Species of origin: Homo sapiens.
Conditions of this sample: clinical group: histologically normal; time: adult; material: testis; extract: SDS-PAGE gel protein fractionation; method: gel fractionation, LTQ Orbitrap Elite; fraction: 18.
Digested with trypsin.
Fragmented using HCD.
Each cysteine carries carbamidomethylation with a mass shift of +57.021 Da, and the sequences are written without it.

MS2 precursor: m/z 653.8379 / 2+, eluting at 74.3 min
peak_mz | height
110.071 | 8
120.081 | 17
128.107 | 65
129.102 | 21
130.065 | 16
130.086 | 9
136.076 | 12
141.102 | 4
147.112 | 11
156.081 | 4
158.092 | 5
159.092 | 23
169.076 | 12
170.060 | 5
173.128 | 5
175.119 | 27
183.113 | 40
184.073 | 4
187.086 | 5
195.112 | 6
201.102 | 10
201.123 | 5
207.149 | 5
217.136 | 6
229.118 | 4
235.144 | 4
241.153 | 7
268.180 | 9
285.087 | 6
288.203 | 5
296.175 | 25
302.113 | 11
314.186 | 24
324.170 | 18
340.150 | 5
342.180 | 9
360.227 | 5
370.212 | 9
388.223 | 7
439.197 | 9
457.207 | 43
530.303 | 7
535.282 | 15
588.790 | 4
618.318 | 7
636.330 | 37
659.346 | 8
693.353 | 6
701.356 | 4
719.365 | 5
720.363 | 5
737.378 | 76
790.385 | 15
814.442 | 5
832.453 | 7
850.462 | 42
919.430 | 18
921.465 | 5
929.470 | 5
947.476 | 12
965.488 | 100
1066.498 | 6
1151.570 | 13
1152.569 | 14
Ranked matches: {"(+42.01)-LWDLTTGTTTR": 0.99}
Modifications: acetylation on the N-terminus
Molecular formula: C57H91N15O20
Protein: Small ribosomal subunit protein RACK1 (RACK1, P63244)
Organism: Homo sapiens
Neutral mass: 1305.661 Da
Stretches of unproven order: G7-T10
Annotation: 128.107 is a1, 158.092 is y1-NH3, 159.092 is Imm-W, 175.119 is y1, 201.123 is int(DL-CO), 229.118 is int(DL), 302.113 is int(WD), 314.186 is a2, 324.170 is b2-H2O, 342.180 is b2, 439.197 is b3-H2O, 457.207 is b3, 535.282 is y5, 618.318 is y6-H2O, 636.330 is y6, 719.365 is y7-H2O, 737.378 is y7, 832.453 is y8-H2O, 850.462 is y8, 947.476 is y9-H2O, 965.488 is y9, 1151.570 is y10, 1152.569 is y10 13C